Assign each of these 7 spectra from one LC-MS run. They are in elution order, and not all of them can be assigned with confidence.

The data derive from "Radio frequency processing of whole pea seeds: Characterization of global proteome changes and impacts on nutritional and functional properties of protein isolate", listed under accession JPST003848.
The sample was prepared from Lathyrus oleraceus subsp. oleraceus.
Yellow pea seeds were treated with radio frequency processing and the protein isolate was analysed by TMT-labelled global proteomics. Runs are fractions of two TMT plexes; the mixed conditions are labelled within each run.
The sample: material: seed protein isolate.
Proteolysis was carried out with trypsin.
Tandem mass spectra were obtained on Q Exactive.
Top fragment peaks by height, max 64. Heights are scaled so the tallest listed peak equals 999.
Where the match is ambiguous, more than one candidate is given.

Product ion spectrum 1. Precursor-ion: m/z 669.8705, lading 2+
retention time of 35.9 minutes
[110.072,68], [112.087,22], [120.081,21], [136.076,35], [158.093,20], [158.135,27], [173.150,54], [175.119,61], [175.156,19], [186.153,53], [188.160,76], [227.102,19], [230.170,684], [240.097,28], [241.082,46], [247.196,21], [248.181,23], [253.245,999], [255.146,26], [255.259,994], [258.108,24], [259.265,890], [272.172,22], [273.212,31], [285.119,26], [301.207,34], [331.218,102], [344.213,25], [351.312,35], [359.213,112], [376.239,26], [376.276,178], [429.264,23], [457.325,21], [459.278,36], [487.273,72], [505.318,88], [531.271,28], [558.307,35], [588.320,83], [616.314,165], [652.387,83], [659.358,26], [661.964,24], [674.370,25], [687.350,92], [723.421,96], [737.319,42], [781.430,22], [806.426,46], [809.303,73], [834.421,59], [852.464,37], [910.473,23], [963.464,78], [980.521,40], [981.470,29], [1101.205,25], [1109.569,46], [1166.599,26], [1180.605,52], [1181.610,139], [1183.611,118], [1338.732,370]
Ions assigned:
- immonium F, 120.081
- intact tag, 230.170
- a1, 331.218
- b1, 359.213
- y1, 376.276
- a2, 459.278
- b2, 487.273
- y2, 505.318
- a3, 588.320
- b3, 616.314
- y3, 652.387
- a4, 659.358
- b4, 687.350
- y4, 723.421
- a5, 806.426
- b5, 834.421
- y5, 852.464
- b6, 963.464
- y6, 980.521
- parent, 1338.732
Best hit: (tmt)-EQEAFEK(tmt) [almost certain]
Bonds covered: 6 of 6
Protein match: CHCH domain-containing protein (KIW84_044994, A0A9D4XM03)

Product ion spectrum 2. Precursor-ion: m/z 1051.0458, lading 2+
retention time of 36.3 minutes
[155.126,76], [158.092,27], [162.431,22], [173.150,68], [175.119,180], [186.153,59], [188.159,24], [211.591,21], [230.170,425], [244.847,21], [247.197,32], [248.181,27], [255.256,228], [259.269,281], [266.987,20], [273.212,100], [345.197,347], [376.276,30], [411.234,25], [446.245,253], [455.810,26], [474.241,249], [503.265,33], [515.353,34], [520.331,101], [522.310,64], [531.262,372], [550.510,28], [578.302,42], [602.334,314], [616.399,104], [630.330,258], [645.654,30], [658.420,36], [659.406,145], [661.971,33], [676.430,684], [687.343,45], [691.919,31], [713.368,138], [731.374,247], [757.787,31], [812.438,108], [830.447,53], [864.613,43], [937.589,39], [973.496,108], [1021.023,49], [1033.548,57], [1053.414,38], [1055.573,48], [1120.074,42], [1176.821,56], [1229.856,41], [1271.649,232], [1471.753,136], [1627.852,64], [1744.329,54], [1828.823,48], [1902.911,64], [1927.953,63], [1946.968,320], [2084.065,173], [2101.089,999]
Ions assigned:
- y1-NH3, 158.092
- y1, 175.119
- intact tag, 230.170
- b1, 345.197
- a2, 446.245
- b2, 474.241
- a3, 503.265
- y2-NH3, 515.353
- b3, 531.262
- a4, 602.334
- b4, 630.330
- y4-H2O, 658.420
- y4-NH3, 659.406
- y4, 676.430
- b5-H2O, 713.368
- b5, 731.374
- b6-H2O, 812.438
- b6, 830.447
- y7, 1055.573
- y9, 1271.649
- y11, 1471.753
- y13, 1627.852
- parent, 2101.089
Best hit: (tmt)-DEGVTVSETYDSGK(tmt)R [almost certain]
Bonds covered: 9 of 14
Protein match: SMP domain-containing protein (KIW84_056655, A0A9D4X228)

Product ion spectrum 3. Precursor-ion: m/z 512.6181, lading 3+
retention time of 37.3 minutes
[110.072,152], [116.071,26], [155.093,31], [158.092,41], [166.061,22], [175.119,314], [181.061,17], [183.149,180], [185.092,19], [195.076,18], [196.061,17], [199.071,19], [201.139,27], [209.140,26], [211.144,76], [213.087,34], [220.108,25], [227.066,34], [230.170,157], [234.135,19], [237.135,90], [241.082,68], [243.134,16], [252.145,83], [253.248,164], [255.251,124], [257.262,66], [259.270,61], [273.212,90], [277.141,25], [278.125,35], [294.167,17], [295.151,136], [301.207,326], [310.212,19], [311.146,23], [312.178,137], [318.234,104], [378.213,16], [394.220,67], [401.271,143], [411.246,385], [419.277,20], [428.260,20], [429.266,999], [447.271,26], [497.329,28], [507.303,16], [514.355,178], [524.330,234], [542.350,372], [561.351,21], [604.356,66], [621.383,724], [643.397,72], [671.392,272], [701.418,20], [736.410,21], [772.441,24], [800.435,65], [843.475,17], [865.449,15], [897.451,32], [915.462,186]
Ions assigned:
- immonium H, 110.072
- y1-NH3, 158.092
- y1, 175.119
- int(PI-CO), 183.149
- int(DP-CO), 185.092
- int(VH-CO), 209.140
- int(PI), 211.144
- int(DP), 213.087
- intact tag, 230.170
- int(VH), 237.135
- int(LE), 243.134
- a1, 273.212
- y2-H2O, 294.167
- y2-NH3, 295.151
- b1, 301.207
- int(PIV), 310.212
- y2, 312.178
- y3-NH3, 394.220
- a2, 401.271
- y3, 411.246
- b2, 429.266
- int(PIVH), 447.271
- y4-NH3, 507.303
- a3, 514.355
- y4, 524.330
- b3, 542.350
- y5-NH3, 604.356
- y5, 621.383
- a4, 643.397
- b4, 671.392
- y6, 736.410
- a5, 772.441
- b5, 800.435
- y7, 865.449
- b6-H2O, 897.451
- b6, 915.462
Best hit: (tmt)-AQLEEDPIVHR [almost certain]
Bonds covered: 10 of 10

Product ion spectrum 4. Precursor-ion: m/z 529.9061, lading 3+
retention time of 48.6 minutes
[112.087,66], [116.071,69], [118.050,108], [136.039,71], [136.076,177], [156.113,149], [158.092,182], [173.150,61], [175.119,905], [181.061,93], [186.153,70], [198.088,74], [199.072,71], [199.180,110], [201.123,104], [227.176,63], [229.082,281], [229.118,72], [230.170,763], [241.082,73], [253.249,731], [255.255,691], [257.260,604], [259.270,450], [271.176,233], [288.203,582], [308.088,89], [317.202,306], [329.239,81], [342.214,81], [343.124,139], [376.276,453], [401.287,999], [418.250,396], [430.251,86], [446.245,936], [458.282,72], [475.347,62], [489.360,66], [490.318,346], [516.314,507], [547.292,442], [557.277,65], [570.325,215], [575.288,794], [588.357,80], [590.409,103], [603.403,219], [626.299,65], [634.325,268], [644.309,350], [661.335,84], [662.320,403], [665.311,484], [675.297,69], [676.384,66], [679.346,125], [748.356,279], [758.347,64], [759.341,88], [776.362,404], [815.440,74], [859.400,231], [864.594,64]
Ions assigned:
- immonium R-NH3, 112.087
- y1-NH3, 158.092
- y1, 175.119
- int(LL-CO), 199.180
- int(DL-CO), 201.123
- int(LL), 227.176
- int(DL), 229.118
- intact tag, 230.170
- y2-NH3, 271.176
- y2, 288.203
- b1, 317.202
- y3, 401.287
- a2, 418.250
- b2, 446.245
- y4, 516.314
- a3, 547.292
- b3-H2O, 557.277
- b3, 575.288
- a4, 634.325
- b4-H2O, 644.309
- b4, 662.320
- y5, 665.311
- b5-H2O, 758.347
- b5-NH3, 759.341
- b5, 776.362
- b6-CH4SO, 859.400
Best hit: [+229.1629]-SEESNM[+15.9949]C[+45.9877]DLLR [highly likely]

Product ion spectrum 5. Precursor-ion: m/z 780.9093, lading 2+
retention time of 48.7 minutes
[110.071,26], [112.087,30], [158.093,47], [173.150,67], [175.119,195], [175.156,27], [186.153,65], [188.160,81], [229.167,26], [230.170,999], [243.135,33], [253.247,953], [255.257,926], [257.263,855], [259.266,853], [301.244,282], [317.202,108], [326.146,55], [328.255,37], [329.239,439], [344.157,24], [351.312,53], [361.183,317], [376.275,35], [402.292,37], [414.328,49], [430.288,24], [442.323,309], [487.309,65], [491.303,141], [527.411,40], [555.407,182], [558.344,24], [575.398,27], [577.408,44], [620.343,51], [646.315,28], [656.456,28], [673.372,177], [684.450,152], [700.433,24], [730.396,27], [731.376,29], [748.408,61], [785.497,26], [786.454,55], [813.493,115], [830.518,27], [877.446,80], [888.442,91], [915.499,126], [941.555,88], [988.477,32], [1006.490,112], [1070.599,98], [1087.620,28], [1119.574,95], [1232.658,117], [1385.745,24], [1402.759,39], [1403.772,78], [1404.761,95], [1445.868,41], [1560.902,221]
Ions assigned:
- immonium R-NH3, 112.087
- y1-NH3, 158.093
- y1, 175.119
- intact tag, 230.170
- b1, 317.202
- y3-NH3, 344.157
- y3, 361.183
- a2, 402.292
- b2, 430.288
- b3, 487.309
- b4, 558.344
- y6, 646.315
- b5, 673.372
- b6, 786.454
- y8, 888.442
- b7, 915.499
Best hit: (tmt)-SIGADLEVADGER [highly likely]
Bonds covered: 9 of 12
Protein match: Coatomer subunit beta' (KIW84_058236, A0A9D4X3B1)

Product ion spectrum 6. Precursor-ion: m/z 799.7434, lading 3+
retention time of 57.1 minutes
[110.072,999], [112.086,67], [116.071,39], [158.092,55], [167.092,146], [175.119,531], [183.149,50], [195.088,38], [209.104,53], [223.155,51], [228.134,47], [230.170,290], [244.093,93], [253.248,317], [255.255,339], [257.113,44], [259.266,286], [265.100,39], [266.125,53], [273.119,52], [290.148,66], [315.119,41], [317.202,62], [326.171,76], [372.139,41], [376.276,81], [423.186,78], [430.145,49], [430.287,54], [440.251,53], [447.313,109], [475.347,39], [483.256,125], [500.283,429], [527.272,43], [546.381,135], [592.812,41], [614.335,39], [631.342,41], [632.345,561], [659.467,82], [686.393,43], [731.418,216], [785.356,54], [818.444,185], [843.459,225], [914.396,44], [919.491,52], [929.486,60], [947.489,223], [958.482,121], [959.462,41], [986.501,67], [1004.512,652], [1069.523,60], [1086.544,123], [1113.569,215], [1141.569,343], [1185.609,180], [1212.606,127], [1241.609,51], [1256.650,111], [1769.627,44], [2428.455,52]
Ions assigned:
- immonium H, 110.072
- immonium R-NH3, 112.086
- y1-NH3, 158.092
- int(GH-CO), 167.092
- y1, 175.119
- int(GH), 195.088
- int(HA), 209.104
- int(VQ), 228.134
- intact tag, 230.170
- int(QD), 244.093
- int(GHA), 266.125
- y2-NH3, 273.119
- y2, 290.148
- b1, 317.202
- int(PLD), 326.171
- b2, 430.287
- y4-NH3, 483.256
- y4, 500.283
- b4-H2O, 614.335
- b4, 632.345
- b5, 731.418
- b6, 818.444
- y7, 843.459
- a7, 919.491
- b7-H2O, 929.486
- b7, 947.489
- y8, 958.482
- b8-H2O, 986.501
- b8, 1004.512
- y9-NH3, 1069.523
- y9, 1086.544
- a9, 1113.569
- b9, 1141.569
- y10, 1185.609
- b10, 1212.606
- y11, 1256.650
Best hit: (tmt)-SLSDVSEGHAVQDLTEPLDR [almost certain]
Bonds covered: 15 of 19
Protein match: Abscisic acid receptor pyl8 (KIW84_052425, A0A9D4WRQ1)

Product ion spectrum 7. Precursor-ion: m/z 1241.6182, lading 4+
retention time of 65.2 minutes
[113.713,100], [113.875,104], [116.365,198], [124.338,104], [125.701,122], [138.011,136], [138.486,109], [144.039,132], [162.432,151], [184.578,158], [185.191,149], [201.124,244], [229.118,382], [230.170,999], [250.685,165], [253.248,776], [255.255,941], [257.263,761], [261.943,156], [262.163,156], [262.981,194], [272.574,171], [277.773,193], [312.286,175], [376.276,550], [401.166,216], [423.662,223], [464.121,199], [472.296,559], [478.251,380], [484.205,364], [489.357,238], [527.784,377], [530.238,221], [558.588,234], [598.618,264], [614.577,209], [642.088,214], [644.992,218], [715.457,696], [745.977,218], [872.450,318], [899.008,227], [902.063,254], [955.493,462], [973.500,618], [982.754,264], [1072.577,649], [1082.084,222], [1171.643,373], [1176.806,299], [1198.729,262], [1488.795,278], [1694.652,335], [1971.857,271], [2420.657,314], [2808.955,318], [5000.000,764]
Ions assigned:
- intact tag, 230.170
- y1, 376.276
- int(EPSS), 401.166
- b2, 472.296
- y2, 489.357
- y4, 715.457
- b6, 872.450
- b7-H2O, 955.493
- b7, 973.500
- b8, 1072.577
- b9, 1171.643
Best hit: (tmt)-LEPSSETVVEESNLEPSSETVVEESSGDQEEAEEK(tmt)PEIK(tmt) [about even]